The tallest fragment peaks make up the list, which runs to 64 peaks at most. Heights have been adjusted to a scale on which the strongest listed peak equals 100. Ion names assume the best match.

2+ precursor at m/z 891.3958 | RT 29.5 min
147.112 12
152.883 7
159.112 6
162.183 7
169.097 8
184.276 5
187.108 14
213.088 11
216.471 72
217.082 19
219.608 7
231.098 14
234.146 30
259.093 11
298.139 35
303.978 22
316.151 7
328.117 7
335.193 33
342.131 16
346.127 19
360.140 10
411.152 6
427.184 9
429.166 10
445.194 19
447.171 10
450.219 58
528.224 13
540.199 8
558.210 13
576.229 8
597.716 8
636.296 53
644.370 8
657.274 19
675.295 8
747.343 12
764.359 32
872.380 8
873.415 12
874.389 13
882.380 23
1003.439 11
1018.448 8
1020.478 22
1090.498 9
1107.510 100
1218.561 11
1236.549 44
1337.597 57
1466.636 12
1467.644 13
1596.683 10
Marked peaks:
mz,ion
147.11,y1
159.11,a2
169.10,b2-H2O
187.11,b2
213.09,ET-H2O internal
217.08,SE internal
231.10,ET internal
234.15,y2
259.09,EE internal
298.14,b3-H2O
316.15,b3
328.12,SEE-H2O internal
335.19,y3
342.13,EET-H2O internal
346.13,SEE internal
360.14,EET internal
427.18,b4-H2O
445.19,b4
447.17,SEET internal
450.22,y4
528.22,b5-H2O
636.30,y5
657.27,b6-H2O
675.30,b6
747.34,y6-NH3
764.36,y6
882.38,prec-H2O++
1003.44,y8-NH3
1018.45,b9
1020.48,y8
1090.50,y9-NH3
1107.51,y9
1236.55,y10
1337.60,y11
1466.64,y12
1467.64,y12 iso1
Best match: VSEETESQQQWDTSK
P(correct): 0.99
Formula: C73H112N20O32 | Calculated monoisotopic mass: 1780.7752 Da | Precursor mass error: +1.1 ppm | Matched intensity: 77% | Residues whose order the peaks leave open: V1-S2

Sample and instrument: Species sampled: Bos taurus. Sample conditions: material: hypothalamic arcuate nucleus. Digestion of the proteins employed trypsin. Fragmentation by HCD; spectra measured on Q Exactive HF.